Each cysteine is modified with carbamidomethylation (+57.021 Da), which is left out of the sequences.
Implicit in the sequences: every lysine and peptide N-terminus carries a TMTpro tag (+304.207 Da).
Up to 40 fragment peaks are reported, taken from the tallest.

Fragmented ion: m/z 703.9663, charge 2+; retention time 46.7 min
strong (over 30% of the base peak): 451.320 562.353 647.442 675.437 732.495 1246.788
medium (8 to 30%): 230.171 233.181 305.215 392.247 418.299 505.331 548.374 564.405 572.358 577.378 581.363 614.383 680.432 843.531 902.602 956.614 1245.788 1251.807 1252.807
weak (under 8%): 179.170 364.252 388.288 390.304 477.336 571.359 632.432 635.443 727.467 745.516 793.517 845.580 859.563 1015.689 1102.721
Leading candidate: SLGLPALK - 0.99
PTMs: only the fixed ones
Mass error: +1.9 ppm
Protein: ADP-ribosylation factor-like protein 1 (ARL1, P40616)
Residues: 142-149
Organism: Homo sapiens
Observed mass: 1405.918 Da
Cleavage: one end was not made by the enzyme
Explained peaks: 305.22 = cleaved tag | 364.25 = a1 | 392.25 = b1 | 451.32 = y1 | 477.34 = a2 | 505.33 = b2 | 562.35 = b3 | 564.41 = y2 | 635.44 = y3 | 647.44 = a4 | 675.44 = b4 | 732.50 = y4 | 843.53 = b6 | 845.58 = y5 | 902.60 = y6 | 956.61 = b7 | 1015.69 = y7

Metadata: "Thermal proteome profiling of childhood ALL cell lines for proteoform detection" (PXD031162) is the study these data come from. The analysed material came from Homo sapiens. Recorded for this sample: material: cells; health: childhood B cell precursor acute lymphoblastic leukemia; extract: soluble protein after heat treatment; fraction: 56. The protease here was trypsin. Run on Q Exactive HF, fragmented with HCD.